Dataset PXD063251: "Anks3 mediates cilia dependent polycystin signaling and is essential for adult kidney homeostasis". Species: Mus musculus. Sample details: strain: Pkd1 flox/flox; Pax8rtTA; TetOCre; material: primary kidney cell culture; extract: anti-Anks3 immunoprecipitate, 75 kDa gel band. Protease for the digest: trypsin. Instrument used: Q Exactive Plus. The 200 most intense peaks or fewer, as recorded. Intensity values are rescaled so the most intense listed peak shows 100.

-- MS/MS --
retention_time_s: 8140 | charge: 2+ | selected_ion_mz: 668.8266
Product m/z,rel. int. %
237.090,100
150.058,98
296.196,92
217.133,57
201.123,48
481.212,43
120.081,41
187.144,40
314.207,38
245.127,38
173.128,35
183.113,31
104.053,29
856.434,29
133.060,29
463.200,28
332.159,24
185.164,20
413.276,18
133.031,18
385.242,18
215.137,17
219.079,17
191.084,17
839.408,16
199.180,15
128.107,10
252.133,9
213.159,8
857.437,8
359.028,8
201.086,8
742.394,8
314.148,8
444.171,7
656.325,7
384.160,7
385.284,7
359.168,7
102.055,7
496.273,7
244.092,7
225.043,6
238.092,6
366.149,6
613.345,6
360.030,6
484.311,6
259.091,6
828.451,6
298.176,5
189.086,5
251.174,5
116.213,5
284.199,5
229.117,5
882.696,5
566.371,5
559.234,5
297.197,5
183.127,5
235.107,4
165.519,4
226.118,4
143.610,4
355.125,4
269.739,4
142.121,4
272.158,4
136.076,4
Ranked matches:
1) VTLVAEENPFSM, probability 99%
Modified residues: none | Monoisotopic mass: 1335.6381 Da | Intensity explained: 81% | Bonds covered: 9 of 11 | Taxon: Mus musculus | Termini: one end was not made by the enzyme | Residues the ladder does not order: V1-T2
Peak identities:
mz,ion
237.090,y2+
150.058,y1+
296.196,b3-H2O+
217.133,int. PF-CO
201.123,b2+
481.212,y4+
120.081,immonium F
187.144,int. TL-CO
314.207,b3+
245.127,int. PF
173.128,a2+
183.113,b2-H2O+
104.053,immonium M
856.434,b8+
463.200,y4-H2O+
332.159,int. PFS
185.164,int. LV-CO
413.276,b4+
385.242,int. TLVA
215.137,int. TL
219.079,y2-H2O+
839.408,b8-NH3+
213.159,int. LV
857.437,b8+ 13C
201.086,int. AE
742.394,b7+
314.148,int. PFS-H2O
444.171,int. AEEN
384.160,y3+
359.168,int. NPF
102.055,immonium E
244.092,int. EN
238.092,y2+ 13C
366.149,y3-H2O+
484.311,b5+
259.091,int. EE
297.197,b3-H2O+ 13C
235.107,int. FS